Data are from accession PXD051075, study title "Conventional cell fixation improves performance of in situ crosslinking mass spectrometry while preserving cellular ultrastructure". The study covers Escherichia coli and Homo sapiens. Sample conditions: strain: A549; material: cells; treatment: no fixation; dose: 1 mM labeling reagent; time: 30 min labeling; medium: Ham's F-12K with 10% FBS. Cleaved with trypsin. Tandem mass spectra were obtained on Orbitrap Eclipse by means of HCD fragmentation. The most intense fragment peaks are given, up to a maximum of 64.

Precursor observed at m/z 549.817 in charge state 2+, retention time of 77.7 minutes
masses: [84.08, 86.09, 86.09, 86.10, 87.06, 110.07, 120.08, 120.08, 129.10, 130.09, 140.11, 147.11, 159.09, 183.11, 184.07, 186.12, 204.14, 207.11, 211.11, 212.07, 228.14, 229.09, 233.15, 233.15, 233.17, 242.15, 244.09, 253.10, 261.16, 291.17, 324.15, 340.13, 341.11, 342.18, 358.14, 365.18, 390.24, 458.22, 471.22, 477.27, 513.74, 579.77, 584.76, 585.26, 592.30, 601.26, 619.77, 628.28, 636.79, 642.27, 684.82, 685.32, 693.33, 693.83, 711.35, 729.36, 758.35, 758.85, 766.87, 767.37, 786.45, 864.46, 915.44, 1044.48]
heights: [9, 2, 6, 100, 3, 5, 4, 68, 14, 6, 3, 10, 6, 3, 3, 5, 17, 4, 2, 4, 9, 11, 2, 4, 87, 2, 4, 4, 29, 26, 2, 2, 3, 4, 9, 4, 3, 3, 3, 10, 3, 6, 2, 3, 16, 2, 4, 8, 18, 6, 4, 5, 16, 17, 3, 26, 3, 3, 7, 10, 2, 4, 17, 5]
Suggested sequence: none found
Measured neutral mass: 1097.619 Da